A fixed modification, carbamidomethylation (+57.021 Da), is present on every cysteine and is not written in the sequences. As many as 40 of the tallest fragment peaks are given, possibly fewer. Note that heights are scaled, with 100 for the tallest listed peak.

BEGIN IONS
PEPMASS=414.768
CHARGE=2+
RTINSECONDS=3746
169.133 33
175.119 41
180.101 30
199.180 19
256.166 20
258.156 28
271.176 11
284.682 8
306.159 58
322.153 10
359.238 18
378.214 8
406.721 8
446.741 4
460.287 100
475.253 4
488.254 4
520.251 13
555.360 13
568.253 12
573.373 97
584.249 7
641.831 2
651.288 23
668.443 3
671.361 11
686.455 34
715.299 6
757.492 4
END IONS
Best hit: AALITALR
Probability correct: 0.50
Lower-ranked matches: AALLTALR, probability 0.50
Mass alone cannot separate the I and L versions.
Neutral mass: 827.521 Da
Explained peaks for the leading candidate: y1 175.119, y3 359.238, y4 460.287, y5 573.373, y6 686.455, y7 757.492, b3 256.166, y2-NH3 271.176, y5-H2O 555.360, y6-H2O 668.443

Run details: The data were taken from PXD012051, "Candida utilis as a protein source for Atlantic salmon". The sample derives from Salmo salar. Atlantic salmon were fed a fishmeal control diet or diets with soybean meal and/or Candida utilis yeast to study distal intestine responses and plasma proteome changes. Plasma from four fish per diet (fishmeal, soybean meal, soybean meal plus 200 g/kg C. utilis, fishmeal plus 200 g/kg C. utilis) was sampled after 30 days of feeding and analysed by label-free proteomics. Conditions of this sample: material: blood plasma. Proteolysis: trypsin. Data were collected on Q Exactive.